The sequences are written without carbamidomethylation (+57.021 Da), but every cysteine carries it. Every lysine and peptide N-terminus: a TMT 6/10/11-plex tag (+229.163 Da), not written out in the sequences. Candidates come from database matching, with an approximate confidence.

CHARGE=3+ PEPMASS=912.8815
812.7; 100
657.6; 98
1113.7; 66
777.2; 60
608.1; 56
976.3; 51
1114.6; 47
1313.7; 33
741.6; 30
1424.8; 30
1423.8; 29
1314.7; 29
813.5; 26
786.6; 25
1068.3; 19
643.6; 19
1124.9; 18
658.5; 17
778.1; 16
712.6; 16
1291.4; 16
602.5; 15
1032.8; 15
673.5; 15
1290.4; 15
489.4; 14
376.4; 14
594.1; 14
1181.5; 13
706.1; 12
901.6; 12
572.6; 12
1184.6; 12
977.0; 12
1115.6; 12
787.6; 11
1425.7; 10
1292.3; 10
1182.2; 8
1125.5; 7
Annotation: [(376.4, "y1 +K"), (489.4, "y2 +L"), (602.5, "y3 +L"), (673.5, "y4 +A"), (786.6, "y5 +L"), (901.6, "y6 +D"), (1113.7, "y8 +PD"), (1184.6, "y9 +A"), (1423.8, "y12 +PAA"), (572.6, "b6²⁺"), (608.1, "b7²⁺ +A"), (1313.7, "b8 +V"), (657.6, "b8²⁺"), (706.1, "b9²⁺ +P"), (741.6, "b10²⁺ +A"), (777.2, "b11²⁺ +A"), (812.7, "b12²⁺ +A"), (976.3, "b15²⁺ +PDD"), (1032.8, "b16²⁺ +L"), (1068.3, "b17²⁺ +A"), (1124.9, "b18²⁺ +L"), (1181.5, "b19²⁺ +L"), (1125.5, "b6-H2O"), (712.6, "y12²⁺ or b17³⁺"), (787.6, "y5 iso1"), (1114.6, "y8 iso1"), (1314.7, "b8 iso1"), (1424.8, "y12 iso1")]
Hits:
  KREEAAAVPAAAPDDLALLK: 99%
Chemical formula: C114[13C]12H213N28[15N]3O35
Monoisotopic mass: 2735.6154 Da
Precursor mass error: +2.7 ppm
Backbone bonds with an ion: 13 of 19
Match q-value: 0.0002
Protein: Protein LYRIC (MTDH, Q86UE4)
Protein's organism: Homo sapiens
Precursor neutral mass: 2735.623 Da

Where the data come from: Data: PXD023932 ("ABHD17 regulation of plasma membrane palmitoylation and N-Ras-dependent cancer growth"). Sample origin: Homo sapiens. Sample details: strain: OCI-AML3; material: cells. Proteins were digested with trypsin. Precursors were fragmented using CID. MS2 resolution: low (0.5 m/z tolerance).